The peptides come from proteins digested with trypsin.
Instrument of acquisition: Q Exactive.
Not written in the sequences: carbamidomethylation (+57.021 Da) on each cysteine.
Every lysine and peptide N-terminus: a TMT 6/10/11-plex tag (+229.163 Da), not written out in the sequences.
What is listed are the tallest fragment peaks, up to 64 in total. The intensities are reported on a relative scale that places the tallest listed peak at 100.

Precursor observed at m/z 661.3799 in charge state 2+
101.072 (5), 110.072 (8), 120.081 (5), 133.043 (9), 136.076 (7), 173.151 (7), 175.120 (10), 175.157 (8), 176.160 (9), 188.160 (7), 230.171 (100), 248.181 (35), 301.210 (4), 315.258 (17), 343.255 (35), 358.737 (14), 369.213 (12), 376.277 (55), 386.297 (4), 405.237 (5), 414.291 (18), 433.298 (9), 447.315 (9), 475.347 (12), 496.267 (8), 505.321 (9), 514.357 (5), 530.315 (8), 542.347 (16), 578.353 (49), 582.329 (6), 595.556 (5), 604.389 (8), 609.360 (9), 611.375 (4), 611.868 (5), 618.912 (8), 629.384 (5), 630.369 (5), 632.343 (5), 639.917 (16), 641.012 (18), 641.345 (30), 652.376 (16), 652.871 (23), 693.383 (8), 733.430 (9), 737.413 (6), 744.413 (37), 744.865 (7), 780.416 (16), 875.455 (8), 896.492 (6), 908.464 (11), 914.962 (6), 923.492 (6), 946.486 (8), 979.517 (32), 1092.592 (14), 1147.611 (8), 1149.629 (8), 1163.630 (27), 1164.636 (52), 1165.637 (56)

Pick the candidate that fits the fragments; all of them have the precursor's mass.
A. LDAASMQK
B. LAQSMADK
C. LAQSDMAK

Option C: LAQSDMAK. The b and y ions that match come to 4 for A, 10 for B and 14 for C.

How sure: 0.99
Interpreted peaks: 101.072 (Imm-Q) | 230.171 (whole tag) | 315.258 (a1) | 343.255 (b1) | 376.277 (y1) | 386.297 (a2) | 414.291 (b2) | 447.315 (y2) | 514.357 (a3) | 542.347 (b3) | 578.353 (y3) | 611.375 (b4-H2O) | 629.384 (b4) | 652.376 (precursor-H2O²⁺) | 652.871 (precursor-NH3²⁺) | 693.383 (y4) | 744.413 (b5) | 780.416 (y5) | 875.455 (b6) | 908.464 (y6) | 946.486 (b7) | 979.517 (y7)